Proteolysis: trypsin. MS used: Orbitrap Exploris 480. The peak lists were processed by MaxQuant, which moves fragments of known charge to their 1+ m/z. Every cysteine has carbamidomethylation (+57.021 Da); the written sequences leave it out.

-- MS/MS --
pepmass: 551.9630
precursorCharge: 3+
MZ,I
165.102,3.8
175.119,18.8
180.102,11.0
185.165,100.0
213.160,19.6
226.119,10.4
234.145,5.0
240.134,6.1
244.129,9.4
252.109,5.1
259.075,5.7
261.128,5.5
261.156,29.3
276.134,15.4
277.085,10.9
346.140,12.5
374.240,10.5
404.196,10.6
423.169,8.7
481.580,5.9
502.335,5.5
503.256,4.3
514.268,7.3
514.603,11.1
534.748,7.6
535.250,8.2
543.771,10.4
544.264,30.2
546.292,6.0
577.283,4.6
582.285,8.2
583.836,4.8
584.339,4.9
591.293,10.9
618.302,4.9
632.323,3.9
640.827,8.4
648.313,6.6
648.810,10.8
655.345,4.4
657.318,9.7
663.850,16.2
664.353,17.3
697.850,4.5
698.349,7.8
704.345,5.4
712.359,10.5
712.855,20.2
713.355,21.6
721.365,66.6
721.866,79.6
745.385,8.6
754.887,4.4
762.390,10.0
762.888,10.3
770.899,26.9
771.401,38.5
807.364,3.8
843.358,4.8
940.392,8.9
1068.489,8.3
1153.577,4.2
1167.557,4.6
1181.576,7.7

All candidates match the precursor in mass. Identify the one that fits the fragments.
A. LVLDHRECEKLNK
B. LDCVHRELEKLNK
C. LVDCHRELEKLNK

It's C: LVDCHRELEKLNK. b and y ions that find a matching peak: 7 for A, 6 for B and 9 for C.

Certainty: very strong
Annotated peaks:
- 185.165: a2
- 721.866: y11(2+) M+1
- 721.365: y11(2+)
- 771.401: y12(2+) M+1
- 261.156: y2
- 770.899: y12(2+)
- 713.355: y11-NH3(2+) M+1
- 712.855: y11-NH3(2+)
- 213.160: b2
- 664.353: y10(2+) M+1
- 663.850: y10(2+)
- 514.603: y12(3+) M+1
- 374.240: y3
- 712.359: y11-H2O(2+)
- 762.888: y12-NH3(2+) M+1
- 762.390: y12-NH3(2+)
- 244.129: y2-NH3
- 745.385: b12-H2O(2+)
- 640.827: b10(2+)
- 514.268: y12(3+)
- 546.292: precursor-NH3(3+)
- 502.335: y4
- 584.339: y9(2+) M+1
- 583.836: y9(2+)
- 503.256: b8-H2O(2+)